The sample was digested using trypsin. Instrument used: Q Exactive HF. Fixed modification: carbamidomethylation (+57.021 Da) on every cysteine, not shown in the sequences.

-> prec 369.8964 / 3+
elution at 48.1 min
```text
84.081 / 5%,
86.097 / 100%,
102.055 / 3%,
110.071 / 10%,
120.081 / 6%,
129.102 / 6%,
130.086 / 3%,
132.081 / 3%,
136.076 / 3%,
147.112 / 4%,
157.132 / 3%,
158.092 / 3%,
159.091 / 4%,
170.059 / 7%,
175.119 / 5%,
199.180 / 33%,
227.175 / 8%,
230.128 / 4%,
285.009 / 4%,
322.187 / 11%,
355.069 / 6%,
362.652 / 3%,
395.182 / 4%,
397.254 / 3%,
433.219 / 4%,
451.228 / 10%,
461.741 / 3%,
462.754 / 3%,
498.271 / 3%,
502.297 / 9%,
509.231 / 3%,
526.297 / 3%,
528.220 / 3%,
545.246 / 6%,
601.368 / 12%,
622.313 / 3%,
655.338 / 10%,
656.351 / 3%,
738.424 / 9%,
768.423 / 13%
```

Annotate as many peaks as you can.
147.112 y1 +K
397.254 y3 +HL
526.297 y4 +E
655.338 y5 +E
768.423 y6 +L
227.175 b2 +LI
129.102 y1-H2O
130.086 y1-NH3
199.180 a2
509.231 int LEEH
84.081 imm. K-NH3
86.097 imm. L/I
102.055 imm. E
110.071 imm. H

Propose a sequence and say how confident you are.
LIILEEHLK (prob. 99%)